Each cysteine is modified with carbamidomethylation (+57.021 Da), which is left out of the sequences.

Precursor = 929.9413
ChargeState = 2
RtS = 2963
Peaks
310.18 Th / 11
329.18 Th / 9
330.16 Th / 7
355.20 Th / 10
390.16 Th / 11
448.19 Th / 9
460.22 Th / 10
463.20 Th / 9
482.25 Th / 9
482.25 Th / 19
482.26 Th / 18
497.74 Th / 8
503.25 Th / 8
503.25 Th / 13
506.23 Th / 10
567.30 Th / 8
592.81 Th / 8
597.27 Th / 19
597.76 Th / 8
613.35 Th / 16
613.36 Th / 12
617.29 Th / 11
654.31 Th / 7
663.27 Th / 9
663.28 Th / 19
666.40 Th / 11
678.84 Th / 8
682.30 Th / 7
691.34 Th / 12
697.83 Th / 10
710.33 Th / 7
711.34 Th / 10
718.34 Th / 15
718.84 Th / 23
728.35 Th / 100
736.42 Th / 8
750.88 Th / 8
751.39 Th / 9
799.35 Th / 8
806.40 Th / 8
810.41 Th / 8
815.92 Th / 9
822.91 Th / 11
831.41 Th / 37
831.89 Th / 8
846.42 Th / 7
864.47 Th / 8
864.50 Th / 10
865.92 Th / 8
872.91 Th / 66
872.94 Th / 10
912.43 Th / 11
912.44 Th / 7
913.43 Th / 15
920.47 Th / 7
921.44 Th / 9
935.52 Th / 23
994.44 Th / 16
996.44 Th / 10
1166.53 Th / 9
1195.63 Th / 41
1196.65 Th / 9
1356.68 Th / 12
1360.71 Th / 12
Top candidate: IPYECPYAQAIEIYK isolated at M+1, probability 0.55; else another sequence or form, probability 0.45
Measured neutral mass: 1857.868 Da (M+1 peak)
Fragment ions: 310.18 = y2, 390.16 = internal-PYE, 460.22 = internal-PYAQ, 503.25 = b4, 663.28 = b5, 736.42 = y6, 864.47 = y7, 872.91 = y14^2, 935.52 = y8, 994.44 = b8, 1195.63 = y10

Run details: Sample from Candidatus Lokiarchaeum ossiferum. The sample: material: formaldehyde-crosslinked cell lysate; treatment: anti-Lokiactin antibody pull-down; extract: immunoprecipitation, on-bead digest. The digest was prepared with trypsin. Acquisition was done on timsTOF HT.